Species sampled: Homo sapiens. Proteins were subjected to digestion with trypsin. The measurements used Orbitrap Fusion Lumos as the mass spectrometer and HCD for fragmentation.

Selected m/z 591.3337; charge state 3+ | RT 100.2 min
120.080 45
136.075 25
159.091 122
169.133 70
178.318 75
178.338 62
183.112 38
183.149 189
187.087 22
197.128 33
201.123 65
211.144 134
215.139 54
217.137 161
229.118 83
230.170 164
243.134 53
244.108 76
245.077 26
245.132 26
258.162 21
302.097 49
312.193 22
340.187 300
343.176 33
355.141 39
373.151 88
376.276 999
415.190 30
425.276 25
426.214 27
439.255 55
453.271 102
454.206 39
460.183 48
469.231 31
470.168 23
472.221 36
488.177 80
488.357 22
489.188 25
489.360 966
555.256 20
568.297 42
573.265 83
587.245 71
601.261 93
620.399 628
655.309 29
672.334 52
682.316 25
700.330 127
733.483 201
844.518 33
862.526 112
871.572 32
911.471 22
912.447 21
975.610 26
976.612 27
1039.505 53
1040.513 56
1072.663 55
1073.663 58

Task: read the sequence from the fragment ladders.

The precursor ion at m/z 591.3337 carries charge 3+, so its neutral mass is 1770.979 Da.

y series, reading in from the C-terminus, initial value water plus a proton (19.018):
y1 376.276: +357.258 = K(+229.16)
y2 489.360: +113.084 = L/I
y3 620.399: +131.039 = M
y4 733.483: +113.084 = L/I
y5 862.526: +129.043 = E
y6 975.610: +113.084 = L/I
y7 1072.663: +97.053 = P
Taking the last y ion from MH+ leaves 699.32 = a gap of unknown composition

b ions in order from the N-terminus, measured from a proton (1.007):
b2 229.118: +228.111 = a gap consistent with D + L/I, or E + V, or M + P
b? 601.261: +372.143 = a mass that would fit W + W
b? 700.330: +99.069 = V
b? 1039.505: +339.175 = a gap of unknown composition

Combined: <gap 228.111><gap 372.143>VPLELMLK[+229.1629]. These steps give only the mass of each gap. L = Leu or Ile.

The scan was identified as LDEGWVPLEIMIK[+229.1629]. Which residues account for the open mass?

LD weighs 228.111, for the gap of 228.111.
EGW weighs 372.143, for the gap of 372.143.
The peptide's calculated mass is 1770.979 Da.

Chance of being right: 99%
Assigned peaks: 376.276 y(1); 489.360 y(2); 620.399 y(3); 340.187 internal PLE; 733.483 y(4); 183.149 internal PL-CO; 230.170 intact tag; 217.137 internal IM-CO; 211.144 internal PL; 700.330 b(6); 159.091 immonium W; 862.526 y(5); 453.271 internal PLEI; 601.261 b(5); 373.151 internal EGW; 229.118 b(2); 573.265 a(5); 488.177 internal DEGW; 244.108 internal GW; 169.133 internal VP-CO; 201.123 a(2); 1073.663 y(7) 13C; 1040.513 b(9) 13C; 439.255 internal VPLE; 1072.663 y(7); 215.139 internal LE-CO; 243.134 internal LE; 1039.505 b(9); 672.334 a(6); 302.097 internal DEG; 355.141 internal EGW-H2O; 472.221 internal EGWV; 844.518 y(5)-H2O; 343.176 internal GWV; 197.128 internal VP; 976.612 y(6) 13C; 975.610 y(6); 245.077 internal DE; 245.132 internal IM; 682.316 b(6)-H2O